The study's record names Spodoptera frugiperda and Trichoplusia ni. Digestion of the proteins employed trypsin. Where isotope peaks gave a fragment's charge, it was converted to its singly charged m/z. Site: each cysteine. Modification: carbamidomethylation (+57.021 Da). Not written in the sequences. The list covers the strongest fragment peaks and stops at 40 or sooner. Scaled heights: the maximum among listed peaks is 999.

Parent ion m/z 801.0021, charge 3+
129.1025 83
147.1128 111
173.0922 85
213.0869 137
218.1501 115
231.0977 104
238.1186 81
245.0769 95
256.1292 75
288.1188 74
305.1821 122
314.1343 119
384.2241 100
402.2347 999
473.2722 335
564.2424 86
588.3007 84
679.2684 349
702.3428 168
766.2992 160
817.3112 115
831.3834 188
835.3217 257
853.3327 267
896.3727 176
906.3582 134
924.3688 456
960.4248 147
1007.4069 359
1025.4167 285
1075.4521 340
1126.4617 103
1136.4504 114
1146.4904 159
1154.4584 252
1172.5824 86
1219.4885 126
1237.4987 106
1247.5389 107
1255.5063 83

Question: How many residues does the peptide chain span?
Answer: The peptide has 22 residues.

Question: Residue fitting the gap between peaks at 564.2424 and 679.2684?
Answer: The distance between the peaks is 115.0260, which fits the residue mass of aspartate (D), 115.0269.

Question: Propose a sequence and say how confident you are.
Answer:
1) RDEYDSSATETADEENDAPSAK (confidence 0.99)

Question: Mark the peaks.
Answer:
402.2347: y4
924.3688: b8
1007.4069: b9-H2O
679.2684: b5
1075.4521: y10
473.2722: y5
1025.4167: b9
853.3327: b7
835.3217: b7-H2O
1154.4584: b10
831.3834: y8
896.3727: a8
702.3428: y7
766.2992: b6
1146.4904: y11
960.4248: y9
213.0869: int. TE-H2O
906.3582: b8-H2O
305.1821: y3
218.1501: y2
1136.4504: b10-H2O
147.1128: y1
1247.5389: y12
1237.4987: b11-H2O
231.0977: int. TE
1126.4617: a10
384.2241: y4-H2O
245.0769: int. DE
564.2424: b4
173.0922: int. AT
588.3007: y6
129.1025: y1-H2O
1255.5063: b11
238.1186: int. APS-H2O
256.1292: int. APS
288.1188: int. TAD

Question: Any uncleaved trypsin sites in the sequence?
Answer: 1 left uncut: after R1.

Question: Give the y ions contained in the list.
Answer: y1, y2, y3, y4, y5, y6, y7, y8, y9, y10, y11 and y12.